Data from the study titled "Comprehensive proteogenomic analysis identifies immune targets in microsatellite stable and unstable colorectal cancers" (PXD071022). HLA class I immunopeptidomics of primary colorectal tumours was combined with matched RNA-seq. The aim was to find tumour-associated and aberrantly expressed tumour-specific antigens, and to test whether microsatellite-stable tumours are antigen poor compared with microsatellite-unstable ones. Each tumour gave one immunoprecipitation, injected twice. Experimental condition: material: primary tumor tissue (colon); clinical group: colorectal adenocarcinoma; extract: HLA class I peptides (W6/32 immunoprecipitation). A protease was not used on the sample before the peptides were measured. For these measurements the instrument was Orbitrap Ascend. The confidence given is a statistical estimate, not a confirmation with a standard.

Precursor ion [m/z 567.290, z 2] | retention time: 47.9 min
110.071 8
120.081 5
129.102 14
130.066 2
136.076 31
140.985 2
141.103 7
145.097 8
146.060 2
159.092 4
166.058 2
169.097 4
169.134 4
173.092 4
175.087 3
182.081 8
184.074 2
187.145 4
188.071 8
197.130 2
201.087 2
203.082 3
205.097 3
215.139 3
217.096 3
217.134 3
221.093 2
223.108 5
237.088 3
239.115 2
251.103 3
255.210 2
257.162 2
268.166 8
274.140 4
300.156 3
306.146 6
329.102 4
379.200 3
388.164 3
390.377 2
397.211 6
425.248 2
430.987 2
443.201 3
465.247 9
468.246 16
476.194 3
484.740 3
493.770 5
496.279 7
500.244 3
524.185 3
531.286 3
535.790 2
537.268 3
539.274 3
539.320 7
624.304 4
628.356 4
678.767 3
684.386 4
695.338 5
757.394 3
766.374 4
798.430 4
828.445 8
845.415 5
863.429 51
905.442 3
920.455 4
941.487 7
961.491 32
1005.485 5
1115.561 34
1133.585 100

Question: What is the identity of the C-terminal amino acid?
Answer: W, that is, tryptophan.

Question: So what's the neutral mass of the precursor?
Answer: Evaluating 2 × (m/z − 1.00728) gives 1132.565 Da.

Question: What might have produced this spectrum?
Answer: TAYNKLHTW
Certainty: secure, 99%

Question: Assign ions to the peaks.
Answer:
y(7) 961.491
immonium Y 136.076
b(8)^2+ 465.247
a(2) 145.097
b(7) 828.445
immonium H 110.071
y(2) 306.146
immonium W 159.092
b(2) 173.092
y(5) 684.386
y(6) 798.430
y(1) 205.097
y(3) 443.201

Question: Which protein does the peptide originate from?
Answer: General transcription factor IIH subunit 1 (GTF2H1, P32780), residues 531 to 539.

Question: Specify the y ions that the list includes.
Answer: y1, y2, y3, y5, y6 and y7.

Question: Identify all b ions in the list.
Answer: b2, b7 and b8.